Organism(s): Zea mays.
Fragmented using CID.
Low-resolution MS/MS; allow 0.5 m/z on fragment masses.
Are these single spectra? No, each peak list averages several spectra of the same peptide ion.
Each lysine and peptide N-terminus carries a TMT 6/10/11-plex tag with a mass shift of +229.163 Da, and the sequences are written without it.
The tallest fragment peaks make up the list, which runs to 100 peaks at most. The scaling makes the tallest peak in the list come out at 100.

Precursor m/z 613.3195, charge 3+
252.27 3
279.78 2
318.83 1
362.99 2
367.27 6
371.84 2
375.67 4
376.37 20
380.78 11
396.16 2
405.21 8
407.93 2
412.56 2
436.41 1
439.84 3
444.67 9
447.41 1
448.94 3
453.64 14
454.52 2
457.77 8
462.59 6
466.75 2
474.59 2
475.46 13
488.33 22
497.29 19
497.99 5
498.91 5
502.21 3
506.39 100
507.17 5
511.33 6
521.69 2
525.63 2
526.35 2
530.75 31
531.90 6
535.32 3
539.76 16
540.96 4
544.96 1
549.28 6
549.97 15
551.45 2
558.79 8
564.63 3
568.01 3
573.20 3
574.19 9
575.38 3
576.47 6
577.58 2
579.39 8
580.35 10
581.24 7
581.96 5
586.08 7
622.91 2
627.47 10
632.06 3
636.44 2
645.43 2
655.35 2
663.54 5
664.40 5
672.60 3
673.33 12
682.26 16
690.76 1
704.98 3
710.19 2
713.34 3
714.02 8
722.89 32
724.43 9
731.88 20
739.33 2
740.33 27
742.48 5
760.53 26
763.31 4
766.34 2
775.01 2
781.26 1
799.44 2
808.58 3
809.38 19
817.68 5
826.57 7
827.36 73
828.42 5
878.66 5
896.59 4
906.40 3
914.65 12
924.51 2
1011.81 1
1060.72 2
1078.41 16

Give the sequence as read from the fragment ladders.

Precursor m/z 613.3195, charge 3+, neutral mass 1836.937 Da.

The y series is read from the C-terminus and starts from water plus a proton (19.018):
y1 376.37: +357.35 = K(+229.16)
y2 475.46: +99.09 = V
y3 576.47: +101.01 = T
y4 663.54: +87.07 = S
y5 760.53: +96.99 = P
y6 817.68: +57.15 = G
y7 914.65: +96.97 = P
MH+ minus the last y ion: 923.29 = residues left unassigned

Starting from a proton (1.007), the b series reads from the N-terminus:
b? 740.33: +739.32 = residues left unassigned
b? 827.36: +87.03 = S
b? 924.51: +97.15 = P
b? 1078.41: +153.90 = a gap that may be G + P (this step gives no order)

Combined: [739.32]SPPGPSTVK. These steps give only the mass of each gap.

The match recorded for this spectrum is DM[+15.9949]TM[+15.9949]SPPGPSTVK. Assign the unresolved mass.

739.32 Da is [+229.1629]-DM[+15.9949]TM[+15.9949], whose residues add up to 739.308.
Whole peptide: calculated 1836.937 Da, measured 1836.937.

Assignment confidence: 99%
Labelled peaks: [(376.37, "y1 +K"), (475.46, "y2 +V"), (576.47, "y3 +T"), (663.54, "y4 +S"), (760.53, "y5 +P"), (380.78, "y5++"), (817.68, "y6 +G"), (914.65, "y7 +P"), (457.77, "y7++"), (506.39, "y8++ +P"), (549.97, "y9++ +S"), (740.33, "b4"), (827.36, "b5 +S"), (924.51, "b6 +P"), (1078.41, "b8 +PG"), (539.76, "b8++"), (682.26, "b11++ +PST"), (731.88, "b12++ +V"), (645.43, "y4-H2O"), (742.48, "y5-H2O"), (809.38, "b5-H2O"), (906.40, "b6-H2O"), (530.75, "b8-H2O++"), (673.33, "b11-H2O++"), (722.89, "b12-H2O++"), (577.58, "y3 isotope"), (828.42, "b5 isotope")]